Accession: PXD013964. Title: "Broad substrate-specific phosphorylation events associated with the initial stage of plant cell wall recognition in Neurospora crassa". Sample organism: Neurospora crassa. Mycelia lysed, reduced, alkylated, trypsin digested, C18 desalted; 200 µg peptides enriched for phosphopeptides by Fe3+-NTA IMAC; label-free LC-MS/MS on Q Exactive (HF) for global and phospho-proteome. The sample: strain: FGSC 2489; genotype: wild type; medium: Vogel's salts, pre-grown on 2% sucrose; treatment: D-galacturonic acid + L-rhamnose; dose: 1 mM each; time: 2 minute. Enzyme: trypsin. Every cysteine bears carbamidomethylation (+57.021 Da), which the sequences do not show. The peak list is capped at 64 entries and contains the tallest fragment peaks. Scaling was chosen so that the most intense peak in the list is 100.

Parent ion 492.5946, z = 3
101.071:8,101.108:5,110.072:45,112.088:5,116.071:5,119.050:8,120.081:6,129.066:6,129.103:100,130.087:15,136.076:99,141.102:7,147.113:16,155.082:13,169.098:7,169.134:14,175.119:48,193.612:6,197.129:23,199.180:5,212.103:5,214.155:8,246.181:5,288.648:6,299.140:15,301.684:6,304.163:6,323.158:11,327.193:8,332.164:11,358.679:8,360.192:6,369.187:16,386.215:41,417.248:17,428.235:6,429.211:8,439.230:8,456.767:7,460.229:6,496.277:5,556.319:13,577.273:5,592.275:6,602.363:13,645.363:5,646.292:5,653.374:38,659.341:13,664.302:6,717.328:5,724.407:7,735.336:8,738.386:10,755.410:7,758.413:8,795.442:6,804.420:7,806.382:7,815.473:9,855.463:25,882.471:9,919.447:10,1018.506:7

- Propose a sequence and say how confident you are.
  QLSGAHSAAPGIPNR 99%

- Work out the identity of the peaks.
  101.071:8 a1,101.108:5 none,110.072:45 immonium H,112.088:5 immonium R-NH3,116.071:5 none,119.050:8 none,120.081:6 none,129.066:6 none,129.103:100 none,130.087:15 none,136.076:99 none,141.102:7 none,147.113:16 none,155.082:13 none,169.098:7 none,169.134:14 none,175.119:48 y1,193.612:6 y3^2+,197.129:23 none,199.180:5 none,212.103:5 none,214.155:8 a2,246.181:5 none,288.648:6 b6-H2O^2+,299.140:15 none,301.684:6 none,304.163:6 none,323.158:11 none,327.193:8 y6^2+,332.164:11 b7-H2O^2+,358.679:8 none,360.192:6 none,369.187:16 y3-NH3,386.215:41 y3,417.248:17 none,428.235:6 none,429.211:8 none,439.230:8 b5-H2O,456.767:7 none,460.229:6 none,496.277:5 none,556.319:13 y5,577.273:5 b6-NH3,592.275:6 none,602.363:13 none,645.363:5 none,646.292:5 none,653.374:38 y6,659.341:13 none,664.302:6 b7-NH3,717.328:5 none,724.407:7 y7,735.336:8 b8-NH3,738.386:10 parent^2+,755.410:7 none,758.413:8 none,795.442:6 y8,804.420:7 none,806.382:7 b9-NH3,815.473:9 none,855.463:25 none,882.471:9 y9,919.447:10 none,1018.506:7 none

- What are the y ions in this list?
  y1, y3, y5, y6, y7, y8 and y9.

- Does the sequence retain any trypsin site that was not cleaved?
  Missed sites: 0.

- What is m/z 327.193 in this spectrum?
  m/z 327.193 corresponds to y6^2+, i.e. the last 6 residues (PGIPNR), charge 2+.

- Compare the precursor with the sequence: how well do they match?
  The calculated m/z comes out at 492.5953, for an error of -1.4 ppm.